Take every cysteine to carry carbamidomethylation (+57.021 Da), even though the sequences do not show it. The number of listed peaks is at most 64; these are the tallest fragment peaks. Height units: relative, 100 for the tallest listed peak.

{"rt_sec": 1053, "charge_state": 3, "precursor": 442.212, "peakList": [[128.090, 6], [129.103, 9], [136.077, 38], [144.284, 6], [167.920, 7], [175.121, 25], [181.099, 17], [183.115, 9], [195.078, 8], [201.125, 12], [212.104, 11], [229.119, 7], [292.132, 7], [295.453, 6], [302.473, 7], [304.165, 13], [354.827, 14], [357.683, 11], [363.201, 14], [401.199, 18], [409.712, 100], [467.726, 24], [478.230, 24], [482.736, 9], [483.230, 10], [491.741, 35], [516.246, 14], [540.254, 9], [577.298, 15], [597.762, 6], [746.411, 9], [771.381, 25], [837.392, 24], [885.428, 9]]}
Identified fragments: 175.121 = y1 | 363.201 = y3 | 478.230 = y4 | 577.298 = y5 | 357.683 = y6++ | 771.381 = y7 | 885.428 = y8 | 491.741 = y9++ | 229.119 = b2 | 482.736 = y9-H2O++ | 483.230 = y9-NH3++ | 540.254 = y10-NH3++ | 597.762 = y11-NH3++ | 201.125 = a2
Leading candidate: LDNPNGHVDTSR
Chance of being right: 99%
Modifications: none
Cleavages seen: 9 of 11
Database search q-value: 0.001
Source protein: Protein 4.1 homolog isoform X1 (LOC113494423, A0A7E5VJS5)
Position in protein: 1463-1474
Stretches of unproven order: L1-D2, T10-S11

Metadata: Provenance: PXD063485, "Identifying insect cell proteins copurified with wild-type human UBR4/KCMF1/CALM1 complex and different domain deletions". The biological source of the sample is Trichoplusia ni. Sample details: strain: High Five cells; material: purified recombinant human UBR4/KCMF1/CALM1 complex with copurified insect proteins; extract: HisTrap affinity and size-exclusion purification. Enzyme: trypsin. Note that the data were acquired on Orbitrap Exploris 480 with HCD fragmentation.